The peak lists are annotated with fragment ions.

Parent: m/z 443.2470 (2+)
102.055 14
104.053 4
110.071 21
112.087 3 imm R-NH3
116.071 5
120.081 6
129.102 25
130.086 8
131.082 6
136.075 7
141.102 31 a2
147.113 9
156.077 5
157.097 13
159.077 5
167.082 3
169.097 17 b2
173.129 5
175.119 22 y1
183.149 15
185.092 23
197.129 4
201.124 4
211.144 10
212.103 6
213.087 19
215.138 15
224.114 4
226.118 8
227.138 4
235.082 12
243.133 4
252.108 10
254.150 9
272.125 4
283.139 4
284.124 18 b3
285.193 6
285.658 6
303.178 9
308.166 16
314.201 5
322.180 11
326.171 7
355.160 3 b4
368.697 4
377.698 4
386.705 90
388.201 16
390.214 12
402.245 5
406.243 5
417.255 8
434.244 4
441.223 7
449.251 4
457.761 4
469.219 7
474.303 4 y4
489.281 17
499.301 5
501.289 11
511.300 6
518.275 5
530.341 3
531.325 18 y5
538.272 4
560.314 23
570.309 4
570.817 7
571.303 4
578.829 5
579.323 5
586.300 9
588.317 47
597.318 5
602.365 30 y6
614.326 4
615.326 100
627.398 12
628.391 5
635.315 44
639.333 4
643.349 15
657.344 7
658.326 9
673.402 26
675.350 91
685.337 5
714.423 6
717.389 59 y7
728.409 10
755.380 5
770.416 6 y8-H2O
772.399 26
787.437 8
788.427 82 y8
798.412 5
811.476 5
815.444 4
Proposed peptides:
- PADAGSLVR 99%
Modifications: none
Elemental formula: C37H64N12O13
Mass error: +8.9 ppm
Intensity explained: 21%
Source protein: Chloride channel core (Amuc_0367, B2UN00)
Species: Akkermansia muciniphila
Neutral mass: 884.479 Da

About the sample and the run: Material from Akkermansia muciniphila ATCC BAA-835 was analysed. Recorded for this sample: strain: MucT (ATCC BAA-835); material: cells; medium: basal medium; treatment: vehicle control; time: 21 h. Protein cleavage by trypsin. The spectra come from Orbitrap Exploris 480, and fragmentation was by HCD.